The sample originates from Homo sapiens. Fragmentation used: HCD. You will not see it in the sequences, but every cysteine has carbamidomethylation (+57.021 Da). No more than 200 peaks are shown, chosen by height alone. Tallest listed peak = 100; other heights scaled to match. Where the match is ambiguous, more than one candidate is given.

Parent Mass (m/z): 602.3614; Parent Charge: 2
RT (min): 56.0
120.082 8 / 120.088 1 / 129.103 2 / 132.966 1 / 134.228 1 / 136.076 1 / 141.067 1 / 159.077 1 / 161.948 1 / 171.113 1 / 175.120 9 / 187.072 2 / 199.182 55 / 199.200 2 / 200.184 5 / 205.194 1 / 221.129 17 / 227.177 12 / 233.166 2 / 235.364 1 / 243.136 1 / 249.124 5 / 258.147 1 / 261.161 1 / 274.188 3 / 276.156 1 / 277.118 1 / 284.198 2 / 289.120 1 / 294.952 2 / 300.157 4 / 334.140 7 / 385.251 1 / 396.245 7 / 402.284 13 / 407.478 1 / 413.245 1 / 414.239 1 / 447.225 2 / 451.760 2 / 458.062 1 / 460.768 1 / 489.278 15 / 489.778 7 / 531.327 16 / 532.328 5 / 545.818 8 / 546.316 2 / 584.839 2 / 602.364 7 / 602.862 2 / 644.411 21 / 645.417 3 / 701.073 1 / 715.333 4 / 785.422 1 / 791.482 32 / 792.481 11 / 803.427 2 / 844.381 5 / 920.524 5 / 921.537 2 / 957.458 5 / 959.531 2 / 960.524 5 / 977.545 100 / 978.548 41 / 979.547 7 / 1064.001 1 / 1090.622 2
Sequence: LIGEFLEKVR
Match probability: 0.99
Other contenders: none in contention
Modified residues: none
Elemental formula: C56H94N14O15
Precursor mass error: +4.9 ppm
Intensity explained: 88%
From protein: mRNA cap guanine-N(7) methyltransferase (RNMT, O43148)
Protein's organism: Homo sapiens
Neutral mass: 1202.708 Da
Matched peaks: imm F (120.082), internal GE-CO (159.077), internal IG (171.113), y1 (175.120), internal GE (187.072), a2 (199.182), a2 isotope (200.184), b2 (227.177), internal FL-CO (233.166), internal LE (243.136), internal EF-CO (249.124), internal EK (258.147), internal FL (261.161), y2 (274.188), internal EF (277.118), b3 (284.198), internal IGE (300.157), internal GEF (334.140), y6^2 (396.245), y3 (402.284), b4 (413.245), internal IGEF (447.225), y7-H2O^2 (451.760), y7^2 (460.768), y8^2 (489.278), y8^2 isotope (489.778), y4 (531.327), y4 isotope (532.328), y9^2 (545.818), y9^2 isotope (546.316), parent^2 (602.364), parent^2 isotope (602.862), y5 (644.411), y5 isotope (645.417), y6 (791.482), y6 isotope (792.481), y7 (920.524), y8-H2O (959.531), y8-NH3 (960.524), y8 (977.545), y8 isotope (978.548), y8 2nd isotope (979.547), y9 (1090.622)